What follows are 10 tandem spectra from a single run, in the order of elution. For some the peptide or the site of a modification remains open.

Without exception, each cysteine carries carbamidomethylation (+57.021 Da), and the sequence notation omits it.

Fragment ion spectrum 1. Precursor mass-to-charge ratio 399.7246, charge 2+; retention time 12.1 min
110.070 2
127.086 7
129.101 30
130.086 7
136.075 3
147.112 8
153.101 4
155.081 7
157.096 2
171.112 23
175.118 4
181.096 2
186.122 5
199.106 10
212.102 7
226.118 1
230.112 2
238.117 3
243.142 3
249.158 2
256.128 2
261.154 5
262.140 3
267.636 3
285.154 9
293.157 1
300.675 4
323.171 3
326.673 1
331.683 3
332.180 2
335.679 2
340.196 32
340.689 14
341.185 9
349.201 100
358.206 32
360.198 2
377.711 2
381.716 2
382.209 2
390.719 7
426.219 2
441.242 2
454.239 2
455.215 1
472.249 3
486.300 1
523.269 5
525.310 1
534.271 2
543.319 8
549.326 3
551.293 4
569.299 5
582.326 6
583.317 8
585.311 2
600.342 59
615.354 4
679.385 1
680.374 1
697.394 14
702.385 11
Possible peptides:
#1 TPGGKPNK [very high, 99%]
Annotated peaks:
y1 147.112
y2 261.154
y3 358.206
y4 486.300
y5 543.319
y6 600.342
y6(2+) 300.675
y7 697.394
y7(2+) 349.201
b2 199.106
b3 256.128
b5 441.242
b7(2+) 326.673
y1-H2O 129.101
y1-NH3 130.086
y2-H2O 243.142
y3-H2O 340.196
y6-NH3 583.317
y7-NH3 680.374
y7-NH3(2+) 340.689
b2-H2O 181.096
b3-H2O 238.117
a2 171.112
precursor-H2O(2+) 390.719
internal PG-CO 127.086
internal PG 155.081
internal GK 186.122
internal PN 212.102
internal PGGKPN 551.293

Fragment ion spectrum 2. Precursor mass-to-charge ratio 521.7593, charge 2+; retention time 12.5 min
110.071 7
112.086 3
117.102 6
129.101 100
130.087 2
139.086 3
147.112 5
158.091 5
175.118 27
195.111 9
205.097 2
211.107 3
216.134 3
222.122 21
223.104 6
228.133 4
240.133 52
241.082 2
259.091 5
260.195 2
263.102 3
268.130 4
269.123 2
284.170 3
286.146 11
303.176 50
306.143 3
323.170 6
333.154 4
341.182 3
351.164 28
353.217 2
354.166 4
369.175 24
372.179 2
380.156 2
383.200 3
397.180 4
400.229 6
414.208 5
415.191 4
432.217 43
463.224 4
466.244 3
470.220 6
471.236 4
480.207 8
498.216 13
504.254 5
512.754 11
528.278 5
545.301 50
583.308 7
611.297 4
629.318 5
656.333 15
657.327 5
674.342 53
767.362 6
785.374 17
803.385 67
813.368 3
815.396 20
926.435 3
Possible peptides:
#1 [Glu->pyro-Glu]-EKEELEQR [high, 90%]
Annotated peaks:
y1 175.118
y2 303.176
y3 432.217
y4 545.301
y5 674.342
y6 803.385
y7(2+) 466.244
b2 240.133
b3 369.175
b4 498.216
b5 611.297
y1-NH3 158.091
y2-NH3 286.146
y3-H2O 414.208
y3-NH3 415.191
y4-NH3 528.278
y5-H2O 656.333
y6-H2O 785.374
b2-H2O 222.122
b2-NH3 223.104
b3-H2O 351.164
b4-H2O 480.207
a3 341.182
a4 470.220
a5 583.308
precursor-H2O(2+) 512.754
internal EE-H2O 241.082
internal EE 259.091
R-NH3 immonium 112.086

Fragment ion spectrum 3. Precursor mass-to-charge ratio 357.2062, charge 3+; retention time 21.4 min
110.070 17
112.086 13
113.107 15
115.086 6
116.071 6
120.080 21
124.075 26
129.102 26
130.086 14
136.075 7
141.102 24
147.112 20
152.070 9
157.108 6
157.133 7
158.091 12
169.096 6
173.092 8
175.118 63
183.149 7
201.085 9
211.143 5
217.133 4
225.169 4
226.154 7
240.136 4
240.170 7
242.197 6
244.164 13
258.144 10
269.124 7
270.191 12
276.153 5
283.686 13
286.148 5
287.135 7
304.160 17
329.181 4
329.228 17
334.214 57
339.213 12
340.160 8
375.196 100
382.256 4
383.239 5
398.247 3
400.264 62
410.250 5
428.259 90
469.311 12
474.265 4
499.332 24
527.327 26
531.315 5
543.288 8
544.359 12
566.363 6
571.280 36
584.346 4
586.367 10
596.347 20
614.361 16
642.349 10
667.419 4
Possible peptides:
#1 RISAVS[Dehydrated]VAER [high, 85%]
Annotated peaks:
y1 175.118
y2 304.160
y3 375.196
y4 474.265
y5 543.288
y6 642.349
b2 270.191
b4 428.259
b5 527.327
b6 596.347
y1-H2O 157.108
y1-NH3 158.091
y2-H2O 286.148
y2-NH3 287.135
b3-H2O 339.213
b4-H2O 410.250
a2 242.197
a3 329.228
a4 400.264
a5 499.332
internal VS[Dehydrated]-CO 141.102
internal VS[Dehydrated] 169.096
internal AE-CO 173.092
internal AE 201.085
internal SAV 258.144
R-NH3 immonium 112.086

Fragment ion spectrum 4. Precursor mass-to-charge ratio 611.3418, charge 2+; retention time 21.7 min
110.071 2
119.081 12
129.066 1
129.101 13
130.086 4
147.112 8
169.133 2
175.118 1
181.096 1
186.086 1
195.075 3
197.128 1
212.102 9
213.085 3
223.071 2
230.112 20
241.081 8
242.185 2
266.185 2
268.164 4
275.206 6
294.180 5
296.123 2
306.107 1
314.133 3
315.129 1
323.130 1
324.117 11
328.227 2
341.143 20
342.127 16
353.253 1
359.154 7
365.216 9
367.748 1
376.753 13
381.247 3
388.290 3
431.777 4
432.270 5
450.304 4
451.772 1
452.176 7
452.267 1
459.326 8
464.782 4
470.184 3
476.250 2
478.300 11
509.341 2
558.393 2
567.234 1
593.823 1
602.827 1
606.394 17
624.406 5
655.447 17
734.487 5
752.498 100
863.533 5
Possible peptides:
#1 EE[Dehydrated]TQPPVALKK [low, 40%]
#2 E[Dehydrated]ETQPPVALKK [low, 40%]
#3 EET[Dehydrated]QPPVALKK [very low, 5%]
Annotated peaks (first sequence):
y1 147.112
y2 275.206
y3 388.290
y4 459.326
y5 558.393
y6 655.447
y6(2+) 328.227
y7 752.498
y7(2+) 376.753
b2 241.081
b3 342.127
b4 470.184
b5 567.234
y1-H2O 129.101
y1-NH3 130.086
y8-NH3 863.533
y8-NH3(2+) 432.270
b2-H2O 223.071
b3-H2O 324.117
b4-H2O 452.176
a2 213.085
a3 314.133
precursor-NH3(2+) 602.827
internal PV-CO 169.133
internal PV 197.128
internal TQ-H2O 212.102
internal TQ 230.112
internal LK 242.185
internal PVA 268.164
internal PPV 294.180
internal E[Dehydrated]TQ-H2O 323.130
internal E[Dehydrated]TQ 341.143
internal PPVA 365.216
internal PVAL 381.247
internal PPVAL 478.300
internal PVALK 509.341
internal PPVALK 606.394

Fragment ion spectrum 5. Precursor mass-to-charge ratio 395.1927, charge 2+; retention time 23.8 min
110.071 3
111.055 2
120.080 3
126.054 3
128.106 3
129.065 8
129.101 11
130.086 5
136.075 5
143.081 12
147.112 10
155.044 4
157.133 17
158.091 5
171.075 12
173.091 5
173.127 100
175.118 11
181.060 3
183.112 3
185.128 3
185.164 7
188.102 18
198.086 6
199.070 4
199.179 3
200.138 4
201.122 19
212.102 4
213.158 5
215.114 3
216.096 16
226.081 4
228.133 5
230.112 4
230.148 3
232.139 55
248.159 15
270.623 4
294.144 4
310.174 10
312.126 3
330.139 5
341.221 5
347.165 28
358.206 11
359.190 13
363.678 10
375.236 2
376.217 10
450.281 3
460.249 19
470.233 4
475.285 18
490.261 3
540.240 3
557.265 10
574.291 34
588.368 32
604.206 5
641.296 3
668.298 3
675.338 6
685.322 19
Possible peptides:
#1 NTNIDGR [very high, 99%]
Annotated peaks:
y1 175.118
y2 232.139
y3 347.165
y4 460.249
y5 574.291
y6 675.338
b2 216.096
b3 330.139
y1-NH3 158.091
y2-NH3 215.114
y5-NH3 557.265
b2-H2O 198.086
b2-NH3 199.070
b3-H2O 312.126
b5-H2O 540.240
a2 188.102

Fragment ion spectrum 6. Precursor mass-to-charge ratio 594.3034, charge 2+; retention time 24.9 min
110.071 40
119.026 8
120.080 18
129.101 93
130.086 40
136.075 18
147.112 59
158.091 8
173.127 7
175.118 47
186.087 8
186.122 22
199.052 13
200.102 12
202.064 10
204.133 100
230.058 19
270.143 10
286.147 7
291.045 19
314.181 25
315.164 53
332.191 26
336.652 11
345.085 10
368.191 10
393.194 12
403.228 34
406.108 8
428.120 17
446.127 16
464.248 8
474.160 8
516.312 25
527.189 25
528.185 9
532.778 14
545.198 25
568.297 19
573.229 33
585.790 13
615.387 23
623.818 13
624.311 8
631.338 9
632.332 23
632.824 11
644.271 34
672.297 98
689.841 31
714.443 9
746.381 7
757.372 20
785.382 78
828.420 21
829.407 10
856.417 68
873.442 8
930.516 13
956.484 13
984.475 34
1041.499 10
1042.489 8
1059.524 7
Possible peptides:
#1 M[Oxidation]QDT[Dehydrated]VVLAQGK [low, 40%]
#2 M[Oxidation]QD[Dehydrated]TVVLAQGK [very low, 30%]
Annotated peaks (first sequence):
y1 147.112
y2 204.133
y3 332.191
y4 403.228
y5 516.312
y7 714.443
b4 474.160
b5 573.229
b6 672.297
b7 785.382
b8 856.417
b9 984.475
b10 1041.499
y1-H2O 129.101
y1-NH3 130.086
y2-H2O 186.122
y3-H2O 314.181
y3-NH3 315.164
a8 828.420
a9 956.484
precursor-NH3(2+) 585.790
internal QG-CO 158.091
internal QG 186.087
internal AQ 200.102

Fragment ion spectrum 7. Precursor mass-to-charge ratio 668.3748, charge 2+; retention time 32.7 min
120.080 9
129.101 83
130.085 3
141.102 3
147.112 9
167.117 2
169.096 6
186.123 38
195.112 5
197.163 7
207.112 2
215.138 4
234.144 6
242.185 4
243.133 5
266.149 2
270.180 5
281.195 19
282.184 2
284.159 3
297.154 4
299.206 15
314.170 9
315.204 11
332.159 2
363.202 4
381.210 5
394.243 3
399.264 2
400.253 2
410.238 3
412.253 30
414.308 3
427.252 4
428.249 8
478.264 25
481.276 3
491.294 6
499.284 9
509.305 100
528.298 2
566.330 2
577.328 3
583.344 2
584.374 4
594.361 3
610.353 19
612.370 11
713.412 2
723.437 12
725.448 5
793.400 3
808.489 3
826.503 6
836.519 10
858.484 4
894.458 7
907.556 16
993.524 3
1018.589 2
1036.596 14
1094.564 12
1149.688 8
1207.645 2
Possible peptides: unidentified

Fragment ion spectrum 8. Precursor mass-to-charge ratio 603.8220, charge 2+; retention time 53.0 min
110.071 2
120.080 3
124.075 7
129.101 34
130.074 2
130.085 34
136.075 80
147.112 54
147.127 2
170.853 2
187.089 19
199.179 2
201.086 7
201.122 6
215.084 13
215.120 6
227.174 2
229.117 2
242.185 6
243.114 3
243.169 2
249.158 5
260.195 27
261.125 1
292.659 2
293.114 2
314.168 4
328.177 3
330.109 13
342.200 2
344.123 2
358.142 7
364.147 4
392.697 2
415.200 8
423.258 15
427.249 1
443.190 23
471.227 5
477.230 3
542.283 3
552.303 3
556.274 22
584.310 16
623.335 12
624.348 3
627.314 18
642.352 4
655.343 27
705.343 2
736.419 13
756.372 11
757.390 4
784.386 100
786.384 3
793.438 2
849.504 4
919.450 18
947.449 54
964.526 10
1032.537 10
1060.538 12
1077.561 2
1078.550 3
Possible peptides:
#1 M[Oxidation]LD[Dehydrated]ILAEYLK [moderate, 70%]
Annotated peaks:
y1 147.112
y2 260.195
y3 423.258
y4 552.303
y5 623.335
y6 736.419
y7 849.504
b2 261.125
b3 358.142
b4 471.227
b5 584.310
b6 655.343
b7 784.386
b8 947.449
b9 1060.538
y1-H2O 129.101
y1-NH3 130.085
y2-H2O 242.185
y2-NH3 243.169
b2-H2O 243.114
a8 919.450
a9 1032.537
internal IL-CO 199.179
internal AE 201.086
internal IL 227.174
internal LAE 314.168
internal AEY 364.147
internal LAEY 477.230
Y immonium 136.075

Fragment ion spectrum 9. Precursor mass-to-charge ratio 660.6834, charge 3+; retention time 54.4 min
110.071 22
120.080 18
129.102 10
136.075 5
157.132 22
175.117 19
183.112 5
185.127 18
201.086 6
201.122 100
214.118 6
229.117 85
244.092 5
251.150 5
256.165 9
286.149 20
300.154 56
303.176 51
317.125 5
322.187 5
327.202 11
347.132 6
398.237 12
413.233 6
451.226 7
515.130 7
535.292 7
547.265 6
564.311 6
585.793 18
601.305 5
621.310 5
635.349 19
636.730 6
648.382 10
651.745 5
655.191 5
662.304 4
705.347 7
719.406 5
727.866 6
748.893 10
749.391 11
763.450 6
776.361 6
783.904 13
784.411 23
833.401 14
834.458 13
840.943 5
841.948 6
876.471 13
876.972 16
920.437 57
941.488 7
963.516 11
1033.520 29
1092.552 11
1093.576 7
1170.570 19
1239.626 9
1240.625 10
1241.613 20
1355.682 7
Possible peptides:
#1 VEALAAALAHISGATSVDQR [very high, 99%]
Annotated peaks:
y1 175.117
y2 303.176
y6 705.347
y8 833.401
y9 920.437
y10 1033.520
y11 1170.570
y11(2+) 585.793
y12 1241.613
y12(2+) 621.310
y15(2+) 748.893
y16(2+) 784.411
y17(2+) 840.943
y18(2+) 876.471
b2 229.117
b3 300.154
b4 413.233
y2-NH3 286.149
a2 201.122
internal AL-CO 157.132
internal AL 185.127
internal EA 201.086
internal AAA 214.118
internal DQ 244.092
internal HI 251.150
internal ALA 256.165
internal LAH 322.187
internal ALAA 327.202
H immonium 110.071
y15(2+) M+1 749.391
y18(2+) M+1 876.972

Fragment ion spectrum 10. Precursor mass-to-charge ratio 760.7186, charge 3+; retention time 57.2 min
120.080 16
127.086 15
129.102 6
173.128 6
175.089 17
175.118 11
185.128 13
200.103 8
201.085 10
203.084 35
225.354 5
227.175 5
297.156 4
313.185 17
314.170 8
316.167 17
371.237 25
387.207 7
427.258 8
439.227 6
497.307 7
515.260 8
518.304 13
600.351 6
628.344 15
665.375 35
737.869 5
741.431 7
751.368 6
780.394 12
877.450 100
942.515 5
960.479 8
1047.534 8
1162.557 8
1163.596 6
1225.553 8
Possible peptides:
#1 AMLAQLLAELNSM[Oxidation]PDFFPVR as its M+1 isotope [very high, 99%]
Annotated peaks:
y1 175.118
y3 371.237
y4 518.304
y5 665.375
y6 780.394
y7 877.450
y7(2+) 439.227
y10 1225.553
b2 203.084
b3 316.167
b4 387.207
b5 515.260
b6 628.344
b7 741.431
a2 175.089
a6 600.351
internal LA 185.128
internal AQ 200.103
internal AE 201.085
internal LL 227.175
internal LAQ 313.185
internal LAE 314.170
F immonium 120.080

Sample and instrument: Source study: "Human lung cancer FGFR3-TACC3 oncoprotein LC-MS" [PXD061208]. The biological source of the sample is Homo sapiens. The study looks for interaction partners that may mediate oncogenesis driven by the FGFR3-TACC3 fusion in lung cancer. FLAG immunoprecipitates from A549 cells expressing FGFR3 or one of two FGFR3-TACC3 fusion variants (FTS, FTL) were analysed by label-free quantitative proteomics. The peptides result from digestion with trypsin. The measurements used Orbitrap Exploris 480 as the mass spectrometer and HCD for fragmentation.